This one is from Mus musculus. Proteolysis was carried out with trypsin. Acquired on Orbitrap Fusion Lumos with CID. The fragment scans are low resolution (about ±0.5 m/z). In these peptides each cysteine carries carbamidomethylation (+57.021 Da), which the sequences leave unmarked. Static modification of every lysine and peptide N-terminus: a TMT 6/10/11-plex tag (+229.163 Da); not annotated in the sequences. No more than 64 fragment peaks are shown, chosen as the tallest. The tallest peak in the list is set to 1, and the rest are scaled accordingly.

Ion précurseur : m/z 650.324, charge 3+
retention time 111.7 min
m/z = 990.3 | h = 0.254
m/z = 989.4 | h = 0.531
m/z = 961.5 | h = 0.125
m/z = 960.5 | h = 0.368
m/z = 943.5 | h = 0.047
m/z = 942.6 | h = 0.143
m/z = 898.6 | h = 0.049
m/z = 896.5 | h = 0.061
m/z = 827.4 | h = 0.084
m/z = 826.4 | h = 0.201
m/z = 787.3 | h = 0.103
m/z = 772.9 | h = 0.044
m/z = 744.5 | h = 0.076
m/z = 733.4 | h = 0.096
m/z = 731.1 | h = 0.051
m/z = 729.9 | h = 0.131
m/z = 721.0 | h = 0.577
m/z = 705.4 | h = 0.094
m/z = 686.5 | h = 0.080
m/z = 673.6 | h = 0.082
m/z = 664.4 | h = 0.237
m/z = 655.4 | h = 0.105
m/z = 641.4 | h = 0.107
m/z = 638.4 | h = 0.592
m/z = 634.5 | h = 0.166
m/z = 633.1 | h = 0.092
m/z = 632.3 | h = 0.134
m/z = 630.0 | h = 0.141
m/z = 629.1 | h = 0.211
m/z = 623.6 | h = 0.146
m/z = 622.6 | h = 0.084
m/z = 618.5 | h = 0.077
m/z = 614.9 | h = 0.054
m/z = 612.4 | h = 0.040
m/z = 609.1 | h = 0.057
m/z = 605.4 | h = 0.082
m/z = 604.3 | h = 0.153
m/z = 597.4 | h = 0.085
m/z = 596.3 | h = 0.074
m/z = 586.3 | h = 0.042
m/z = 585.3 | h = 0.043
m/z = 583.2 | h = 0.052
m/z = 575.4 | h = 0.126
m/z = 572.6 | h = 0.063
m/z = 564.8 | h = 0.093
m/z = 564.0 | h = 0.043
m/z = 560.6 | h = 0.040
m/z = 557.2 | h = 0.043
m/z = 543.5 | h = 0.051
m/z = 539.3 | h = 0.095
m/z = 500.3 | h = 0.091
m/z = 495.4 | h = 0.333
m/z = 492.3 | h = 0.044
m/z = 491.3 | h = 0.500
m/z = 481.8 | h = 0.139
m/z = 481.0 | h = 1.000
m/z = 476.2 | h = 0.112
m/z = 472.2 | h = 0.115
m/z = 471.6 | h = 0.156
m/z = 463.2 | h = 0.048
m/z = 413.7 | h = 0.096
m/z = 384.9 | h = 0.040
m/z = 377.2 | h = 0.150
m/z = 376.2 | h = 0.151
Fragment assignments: 481.0 (y7++); 721.0 (b11-H2O++); 989.4 (b6); 491.3 (y2); 960.5 (y7); 495.4 (b6++); 990.3 (b6 isotope); 664.4 (y10++ or b10-H2O++); 826.4 (b5); 604.3 (y3); 376.2 (y1); 729.9 (b11++); 961.5 (y7 isotope); 787.3 (b12++); 705.4 (y4); 827.4 (b5 isotope); 673.6 (b10++); 744.5 (y11++); 492.3 (y2 isotope)
Ranked matches:
- MTCM(ox)GYPGTTLDK: low
- M(ox)TCMGYPGTTLDK: low
Too few site-determining ions to place the modification firmly.
Protein: Alpha-N-acetylgalactosaminidase (Naga, Q9QWR8)
Location: 125-137
Protein's organism: Mus musculus